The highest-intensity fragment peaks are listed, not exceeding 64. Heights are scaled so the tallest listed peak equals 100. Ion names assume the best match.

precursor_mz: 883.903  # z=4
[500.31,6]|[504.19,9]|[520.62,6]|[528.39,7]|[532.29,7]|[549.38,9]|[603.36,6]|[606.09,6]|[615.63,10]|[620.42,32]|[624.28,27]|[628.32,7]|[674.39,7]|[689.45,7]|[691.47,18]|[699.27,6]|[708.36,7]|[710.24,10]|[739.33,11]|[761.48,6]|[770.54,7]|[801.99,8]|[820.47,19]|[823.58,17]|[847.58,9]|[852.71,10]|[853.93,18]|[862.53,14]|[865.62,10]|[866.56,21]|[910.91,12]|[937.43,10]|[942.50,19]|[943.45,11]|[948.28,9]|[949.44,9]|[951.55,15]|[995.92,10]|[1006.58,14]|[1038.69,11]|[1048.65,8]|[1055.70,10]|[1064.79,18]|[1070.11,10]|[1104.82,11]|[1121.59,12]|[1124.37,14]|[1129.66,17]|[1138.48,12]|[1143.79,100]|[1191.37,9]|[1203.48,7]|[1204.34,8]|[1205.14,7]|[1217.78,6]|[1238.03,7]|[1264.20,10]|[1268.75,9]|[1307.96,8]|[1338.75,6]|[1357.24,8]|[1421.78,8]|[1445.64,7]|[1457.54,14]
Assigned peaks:
ion	m/z
y4	549.38
y5	620.42
y6	691.47
y9	1006.58
b6	739.33
b8	951.55
b9	1064.79
b10	1121.59
b11	1268.75
b20^2	1143.79
b23^2	1264.20
b25^2	1357.24
b26^2	1421.78
b27^2	1457.54
y4-17	532.29
y5-17	603.36
y6-17	674.39
b19-18^2	1070.11
Likeliest peptide: YKDQGFVILGFPC[Carbamidomethyl]NQFGGQEPGSGEEAAQNC[Carbamidomethyl]K (prob. 90%)
Molecular formula: C153H226N42O51S2
Monoisotopic mass: 3531.5824 Da
Matched intensity: 39%
Bonds covered: 11 of 31
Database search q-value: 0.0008
Source protein: Glutathione peroxidase homolog BsaA (bsaA, P64290)
Protein positions: 52-83
Order not shown by the fragments: Y1-F6, V7-I8, P12-E20, P21-S23, G24-E25, Q29-K32

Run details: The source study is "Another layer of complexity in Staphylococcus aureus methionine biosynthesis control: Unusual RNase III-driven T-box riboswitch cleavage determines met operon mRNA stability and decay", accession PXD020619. Biological source: Staphylococcus aureus subsp. aureus str. Newman. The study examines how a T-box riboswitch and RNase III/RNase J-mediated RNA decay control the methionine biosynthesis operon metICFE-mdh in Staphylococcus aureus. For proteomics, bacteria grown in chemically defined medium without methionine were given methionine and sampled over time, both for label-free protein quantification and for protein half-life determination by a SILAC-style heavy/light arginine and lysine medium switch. Conditions of this sample: strain: Newman; material: cells; medium: chemically defined medium without methionine; treatment: methionine addition after methionine deprivation; dose: 10 mM methionine. Proteins were subjected to digestion with trypsin. Fragment masses are of low resolution, good to about 0.5 m/z.